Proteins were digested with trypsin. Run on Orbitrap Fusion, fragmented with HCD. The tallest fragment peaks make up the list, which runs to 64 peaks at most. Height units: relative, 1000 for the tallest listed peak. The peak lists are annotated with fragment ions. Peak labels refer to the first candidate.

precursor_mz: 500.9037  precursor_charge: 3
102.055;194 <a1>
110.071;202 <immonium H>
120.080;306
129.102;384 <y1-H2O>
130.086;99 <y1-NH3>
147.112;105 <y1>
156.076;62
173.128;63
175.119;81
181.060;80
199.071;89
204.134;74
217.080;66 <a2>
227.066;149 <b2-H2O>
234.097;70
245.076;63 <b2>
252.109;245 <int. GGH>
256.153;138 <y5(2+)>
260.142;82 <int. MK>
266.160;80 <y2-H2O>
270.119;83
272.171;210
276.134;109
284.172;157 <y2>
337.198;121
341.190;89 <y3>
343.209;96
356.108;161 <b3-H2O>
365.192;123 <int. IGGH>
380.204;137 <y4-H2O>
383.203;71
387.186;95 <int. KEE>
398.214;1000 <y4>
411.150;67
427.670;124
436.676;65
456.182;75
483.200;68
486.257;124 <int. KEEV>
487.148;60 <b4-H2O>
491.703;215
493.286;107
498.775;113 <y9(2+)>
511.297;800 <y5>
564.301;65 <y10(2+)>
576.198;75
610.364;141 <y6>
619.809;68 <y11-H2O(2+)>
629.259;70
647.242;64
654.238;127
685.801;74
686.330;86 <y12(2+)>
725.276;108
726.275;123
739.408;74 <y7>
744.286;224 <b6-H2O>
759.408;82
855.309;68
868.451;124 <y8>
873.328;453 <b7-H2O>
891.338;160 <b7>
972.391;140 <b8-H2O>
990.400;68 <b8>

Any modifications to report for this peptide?
No, there is none to report.

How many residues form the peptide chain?
Peptide length = 13 residues.

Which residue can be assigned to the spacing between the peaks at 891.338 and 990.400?
A gap of 99.062 fits valine (V), residue mass 99.068.

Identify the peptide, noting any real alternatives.
EDEMKEEVIGGHK - 0.99

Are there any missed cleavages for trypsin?
Cleavage was missed after K5, for a total of 1.

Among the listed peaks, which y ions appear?
y1, y2, y3, y4, y5, y6, y7, y8, y9, y10 and y12.

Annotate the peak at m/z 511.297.
Identity of m/z 511.297: y5 - the last 5 residues (IGGHK), charge 1+.